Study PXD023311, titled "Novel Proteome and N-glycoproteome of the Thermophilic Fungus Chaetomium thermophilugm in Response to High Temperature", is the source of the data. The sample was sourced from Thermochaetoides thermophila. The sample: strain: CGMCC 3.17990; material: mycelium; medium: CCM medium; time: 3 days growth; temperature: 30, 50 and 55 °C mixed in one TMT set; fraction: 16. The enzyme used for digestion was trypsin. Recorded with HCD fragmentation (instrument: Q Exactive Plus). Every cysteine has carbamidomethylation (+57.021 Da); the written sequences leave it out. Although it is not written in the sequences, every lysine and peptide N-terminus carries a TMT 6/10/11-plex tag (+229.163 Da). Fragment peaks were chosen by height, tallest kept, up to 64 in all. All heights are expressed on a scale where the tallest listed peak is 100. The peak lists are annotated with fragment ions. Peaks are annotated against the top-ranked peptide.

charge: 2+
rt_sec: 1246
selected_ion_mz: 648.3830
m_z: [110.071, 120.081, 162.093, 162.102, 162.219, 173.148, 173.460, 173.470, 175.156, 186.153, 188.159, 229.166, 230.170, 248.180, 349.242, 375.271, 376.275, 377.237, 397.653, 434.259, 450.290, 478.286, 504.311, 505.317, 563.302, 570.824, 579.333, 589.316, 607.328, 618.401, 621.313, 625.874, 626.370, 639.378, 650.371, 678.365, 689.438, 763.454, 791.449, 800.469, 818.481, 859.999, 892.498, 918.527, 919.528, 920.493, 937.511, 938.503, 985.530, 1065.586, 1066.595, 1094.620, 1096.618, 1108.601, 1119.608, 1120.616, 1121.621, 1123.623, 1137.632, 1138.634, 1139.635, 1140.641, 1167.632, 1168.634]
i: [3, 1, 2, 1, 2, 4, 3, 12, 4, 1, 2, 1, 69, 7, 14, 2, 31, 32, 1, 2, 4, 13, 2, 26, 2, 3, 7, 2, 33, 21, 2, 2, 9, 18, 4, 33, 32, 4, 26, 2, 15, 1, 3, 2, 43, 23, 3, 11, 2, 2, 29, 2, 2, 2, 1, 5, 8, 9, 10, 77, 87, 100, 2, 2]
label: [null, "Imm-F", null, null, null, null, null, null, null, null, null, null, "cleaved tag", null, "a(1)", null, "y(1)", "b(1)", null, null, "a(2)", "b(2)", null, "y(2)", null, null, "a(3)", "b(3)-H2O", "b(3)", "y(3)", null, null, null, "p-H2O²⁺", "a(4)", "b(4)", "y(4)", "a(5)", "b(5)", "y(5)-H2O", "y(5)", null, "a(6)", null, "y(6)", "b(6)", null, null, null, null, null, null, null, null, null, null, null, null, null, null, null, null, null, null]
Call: FTEAIEK, very high
PTMs: only the fixed ones
Theoretical neutral mass: 1294.7538 Da
Explained intensity: 52%
Backbone bonds with an ion: 6 of 6
Protein: Mitochondrial import receptor subunit-like protein (CTHT_0062880, G0SE88)
Position in protein: 487-493
Species: Chaetomium thermophilum
Observed mass: 1294.751 Da